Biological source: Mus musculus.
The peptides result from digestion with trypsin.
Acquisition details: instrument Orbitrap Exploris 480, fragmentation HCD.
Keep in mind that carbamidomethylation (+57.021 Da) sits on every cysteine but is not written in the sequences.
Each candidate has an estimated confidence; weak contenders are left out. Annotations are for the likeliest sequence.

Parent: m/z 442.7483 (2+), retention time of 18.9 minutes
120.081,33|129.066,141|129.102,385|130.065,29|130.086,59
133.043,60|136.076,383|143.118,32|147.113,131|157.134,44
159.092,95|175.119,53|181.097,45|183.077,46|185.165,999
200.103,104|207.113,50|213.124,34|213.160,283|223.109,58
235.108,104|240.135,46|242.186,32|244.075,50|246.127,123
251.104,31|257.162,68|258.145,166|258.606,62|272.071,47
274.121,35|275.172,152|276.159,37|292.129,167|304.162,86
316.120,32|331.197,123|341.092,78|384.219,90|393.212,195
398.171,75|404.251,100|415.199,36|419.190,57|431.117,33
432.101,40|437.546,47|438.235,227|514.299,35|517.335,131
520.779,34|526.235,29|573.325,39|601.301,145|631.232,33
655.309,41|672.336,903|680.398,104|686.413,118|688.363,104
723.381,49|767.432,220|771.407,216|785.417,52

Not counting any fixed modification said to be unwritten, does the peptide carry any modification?
None to report.

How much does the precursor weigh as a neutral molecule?
Neutral mass = 2 × (m/z − 1.00728) = 883.482 Da.

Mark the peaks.
  185.165 a2
  672.336 y5
  129.102 y1-H2O
  136.076 immonium Y
  213.160 b2
  438.235 y3
  771.407 y6
  292.129 internal-YQ
  258.145 y2-NH3
  275.172 y2
  601.301 y4
  147.113 y1
  235.108 internal-AY
  398.171 internal-AYY
  257.162 y2-H2O
  130.086 y1-NH3
  207.113 internal-AY-CO
  655.309 y5-NH3

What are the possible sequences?
LVAYYQK
Reliability: very strong, 99%